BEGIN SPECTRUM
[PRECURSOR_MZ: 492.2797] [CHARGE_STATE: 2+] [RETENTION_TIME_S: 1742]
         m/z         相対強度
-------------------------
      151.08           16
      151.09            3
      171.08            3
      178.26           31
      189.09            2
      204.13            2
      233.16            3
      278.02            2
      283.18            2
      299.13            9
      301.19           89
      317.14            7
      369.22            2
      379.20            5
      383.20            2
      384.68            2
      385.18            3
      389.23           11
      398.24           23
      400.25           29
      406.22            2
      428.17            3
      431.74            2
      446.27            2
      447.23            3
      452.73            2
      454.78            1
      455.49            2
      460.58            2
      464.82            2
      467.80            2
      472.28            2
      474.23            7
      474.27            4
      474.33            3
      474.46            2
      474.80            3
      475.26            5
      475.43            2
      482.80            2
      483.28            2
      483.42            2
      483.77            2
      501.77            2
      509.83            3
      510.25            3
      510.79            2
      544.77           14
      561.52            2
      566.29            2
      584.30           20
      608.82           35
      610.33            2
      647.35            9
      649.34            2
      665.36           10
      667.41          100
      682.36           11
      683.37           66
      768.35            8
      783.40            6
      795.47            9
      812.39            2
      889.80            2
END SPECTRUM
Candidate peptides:
1) STQPGLVPGK: 99%
Molecular formula: C43H74N12O14
Error: +0.1 ppm
Protein match: T-box brain protein 1 (TBR1, Q16650)
Residues: 194-203
Precursor neutral mass: 982.545 Da
Peaks accounted for: 204.13 [y2+]; 301.19 [y3+]; 400.25 [y4+]; 667.41 [y7+]; 795.47 [y8+]; 398.24 [y8++]; 189.09 [b2+]; 317.14 [b3+]; 584.30 [b6+]; 683.37 [b7+]; 283.18 [y3-H2O+]; 171.08 [b2-H2O+]; 299.13 [b3-H2O+]; 566.29 [b6-H2O+]; 665.36 [b7-H2O+]; 483.28 [precursor-H2O++]; 483.77 [precursor-NH3++]

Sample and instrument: Species sampled: Homo sapiens. Experimental condition: material: brain tumor tissue; clinical group: medulloblastoma; extract: HLA class I immunoprecipitation (W6/32). A protease was not used on the sample before the peptides were measured. Recorded with CID fragmentation (instrument: Orbitrap Fusion Lumos).